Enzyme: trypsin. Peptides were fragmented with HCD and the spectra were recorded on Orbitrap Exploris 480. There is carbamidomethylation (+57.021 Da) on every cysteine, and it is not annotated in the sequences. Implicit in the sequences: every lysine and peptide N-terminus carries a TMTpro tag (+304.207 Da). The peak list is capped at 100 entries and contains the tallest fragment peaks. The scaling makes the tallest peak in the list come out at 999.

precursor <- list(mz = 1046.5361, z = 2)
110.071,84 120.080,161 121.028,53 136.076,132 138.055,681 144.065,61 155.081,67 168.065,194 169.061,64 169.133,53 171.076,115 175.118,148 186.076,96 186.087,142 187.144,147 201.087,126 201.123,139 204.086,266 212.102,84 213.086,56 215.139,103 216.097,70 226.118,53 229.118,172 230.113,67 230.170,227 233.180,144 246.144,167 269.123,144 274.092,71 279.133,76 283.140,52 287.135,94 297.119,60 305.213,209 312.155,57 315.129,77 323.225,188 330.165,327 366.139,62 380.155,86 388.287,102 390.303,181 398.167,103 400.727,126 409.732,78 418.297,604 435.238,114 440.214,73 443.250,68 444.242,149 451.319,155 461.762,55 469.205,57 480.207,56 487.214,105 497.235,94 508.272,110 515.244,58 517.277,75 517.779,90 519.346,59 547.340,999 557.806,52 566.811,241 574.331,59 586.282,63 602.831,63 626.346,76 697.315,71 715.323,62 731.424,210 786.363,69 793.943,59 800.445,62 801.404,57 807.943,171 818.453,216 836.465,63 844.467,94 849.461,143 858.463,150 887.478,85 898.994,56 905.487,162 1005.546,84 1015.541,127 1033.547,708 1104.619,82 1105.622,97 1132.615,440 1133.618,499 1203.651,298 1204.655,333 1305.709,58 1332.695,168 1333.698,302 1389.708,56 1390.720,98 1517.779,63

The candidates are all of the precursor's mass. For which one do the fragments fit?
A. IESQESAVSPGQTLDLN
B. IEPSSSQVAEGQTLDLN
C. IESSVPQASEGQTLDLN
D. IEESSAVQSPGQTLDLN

Option: B; peptide: IEPSSSQVAEGQTLDLN. b and y ions matched: 6 for A, 12 for B, 7 for C and 6 for D.

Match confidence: near certain
Assigned peaks: 229.118 (y2-NH3), 246.144 (y2), 269.123 (GQT-H2O internal), 287.135 (GQT internal), 297.119 (EGQ-H2O internal), 305.213 (cleaved tag), 312.155 (TLD-H2O internal), 315.129 (EGQ internal), 330.165 (TLD internal), 390.303 (a1), 418.297 (b1), 443.250 (TLDL internal), 487.214 (PSSSQ internal), 519.346 (a2), 547.340 (b2), 586.282 (PSSSQV internal), 731.424 (b4), 800.445 (b5-H2O), 818.453 (b5), 887.478 (b6-H2O), 905.487 (b6), 1005.546 (a7), 1015.541 (b7-H2O), 1033.547 (b7), 1104.619 (a8), 1105.622 (a8 M+1), 1132.615 (b8), 1133.618 (b8 M+1), 1203.651 (b9), 1204.655 (b9 M+1), 1332.695 (b10), 1389.708 (b11), 1517.779 (b12)